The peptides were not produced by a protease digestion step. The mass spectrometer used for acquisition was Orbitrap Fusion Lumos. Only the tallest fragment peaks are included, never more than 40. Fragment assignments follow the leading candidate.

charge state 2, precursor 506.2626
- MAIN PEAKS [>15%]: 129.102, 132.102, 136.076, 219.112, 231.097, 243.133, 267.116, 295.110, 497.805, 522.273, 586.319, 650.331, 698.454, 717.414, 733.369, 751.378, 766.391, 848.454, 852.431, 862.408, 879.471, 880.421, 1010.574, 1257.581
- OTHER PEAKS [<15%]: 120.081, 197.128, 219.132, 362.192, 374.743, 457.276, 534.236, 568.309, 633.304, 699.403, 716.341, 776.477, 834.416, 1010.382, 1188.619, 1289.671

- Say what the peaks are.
  132.102 (y(1) +I), 362.192 (y(3) +TE), 717.414 (y(6) +KVQ), 848.454 (y(7) +M), 295.110 (b(2) +YM), 522.273 (b(4) +KV), 650.331 (b(5) +Q), 751.378 (b(6) +T), 880.421 (b(7) +E), 243.133 (y(2)-H2O), 699.403 (y(6)-H2O), 633.304 (b(5)-NH3), 733.369 (b(6)-H2O), 862.408 (b(7)-H2O), 267.116 (a(2)), 852.431 (a(7)), 231.097 (internal-TE), 457.276 (internal-KVQT), 136.076 (imm Y)

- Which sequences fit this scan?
  YMKVQTEI
Assignment confidence: very high, 99%